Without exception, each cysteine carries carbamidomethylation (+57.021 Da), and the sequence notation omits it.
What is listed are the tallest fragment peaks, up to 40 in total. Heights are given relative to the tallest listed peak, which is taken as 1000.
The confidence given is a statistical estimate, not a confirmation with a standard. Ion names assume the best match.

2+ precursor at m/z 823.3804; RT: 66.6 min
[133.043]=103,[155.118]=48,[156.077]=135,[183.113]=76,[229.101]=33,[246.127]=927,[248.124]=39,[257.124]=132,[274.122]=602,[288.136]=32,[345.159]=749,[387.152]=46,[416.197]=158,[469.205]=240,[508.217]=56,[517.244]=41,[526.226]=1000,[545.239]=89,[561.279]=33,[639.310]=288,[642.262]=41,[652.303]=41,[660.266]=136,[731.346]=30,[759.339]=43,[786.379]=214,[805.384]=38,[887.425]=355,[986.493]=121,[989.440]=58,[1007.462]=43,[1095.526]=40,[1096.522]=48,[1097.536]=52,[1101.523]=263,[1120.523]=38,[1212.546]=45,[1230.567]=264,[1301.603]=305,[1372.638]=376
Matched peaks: 526.226 y_5, 246.127 a_2, 345.159 b_3, 274.122 b_2, 1372.638 y_13, 887.425 y_8, 1301.603 y_12, 639.310 y_6, 1230.567 y_11, 1101.523 y_10, 469.205 y_4, 786.379 y_7, 416.197 b_4, 660.266 b_6, 156.077 y_1, 257.124 y_2, 986.493 y_9, 133.043 a_1, 545.239 b_5, 989.440 b_9-H2O, 508.217 y_5-H2O, 387.152 internal AAED, 1212.546 y_11-H2O, 759.339 b_7, 517.244 a_5, 642.262 b_6-H2O
Likeliest peptide: CLAAEDVTFIGPDTH [secure]
Modified residues: only the fixed ones | Molecular formula: C71H108N18O25S | Mass error: +0.5 ppm | Matched intensity: 92% | Cleavages seen: 12 of 14 | Protein: Propionyl-CoA carboxylase alpha chain, mitochondrial (Pcca, P14882) | Residues: 164-178 | Specificity: one end was not made by the enzyme | Order taken from the database: C1-L2, P12-D13

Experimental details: The biological source of the sample is Rattus norvegicus. Sample conditions: strain: Sprague-Dawley; material: primary hippocampal neurons; extract: streptavidin pull-down of biotinylated proteins. Protease for the digest: trypsin. Fragmentation used: HCD.